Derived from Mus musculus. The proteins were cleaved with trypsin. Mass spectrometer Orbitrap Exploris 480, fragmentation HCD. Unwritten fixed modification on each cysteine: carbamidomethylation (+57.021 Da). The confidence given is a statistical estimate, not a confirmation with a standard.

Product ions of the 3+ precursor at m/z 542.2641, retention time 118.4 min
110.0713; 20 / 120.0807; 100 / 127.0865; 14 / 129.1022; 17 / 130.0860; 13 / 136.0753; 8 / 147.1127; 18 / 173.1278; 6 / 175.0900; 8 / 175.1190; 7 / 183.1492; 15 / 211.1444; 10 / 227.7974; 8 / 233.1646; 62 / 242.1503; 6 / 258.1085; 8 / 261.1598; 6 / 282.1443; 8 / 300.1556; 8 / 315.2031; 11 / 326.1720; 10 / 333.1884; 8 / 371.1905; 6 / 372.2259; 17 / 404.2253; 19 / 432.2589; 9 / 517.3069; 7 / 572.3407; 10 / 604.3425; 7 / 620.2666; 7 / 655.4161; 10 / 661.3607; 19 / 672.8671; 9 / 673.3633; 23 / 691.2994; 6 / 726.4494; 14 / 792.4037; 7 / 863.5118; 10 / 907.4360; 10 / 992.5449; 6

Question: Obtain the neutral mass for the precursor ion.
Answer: Mass (neutral) 1623.770 Da, computed as (m/z − 1.00728) × 3.

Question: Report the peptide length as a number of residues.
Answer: It contains 16 residues.

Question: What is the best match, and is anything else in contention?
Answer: AMGFTPLDMGSLASAR
P(correct): 99%

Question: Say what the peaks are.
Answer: 120.0807 = immonium F; 661.3607 = y(7); 404.2253 = y(4); 326.1720 = int. PLD; 907.4360 = y(9); 175.0900 = a(2); 333.1884 = y(3); 175.1190 = y(1); 517.3069 = y(5); 792.4037 = y(8); 604.3425 = y(6)
Apparently also in the isolation window: FIQEIEHALGLGPAK (3+), giving 147.1127 = y(1); 261.1598 = b(2); 315.2031 = y(3); 372.2259 = y(4); 655.4161 = y(7); 726.4494 = y(8); 863.5118 = y(9)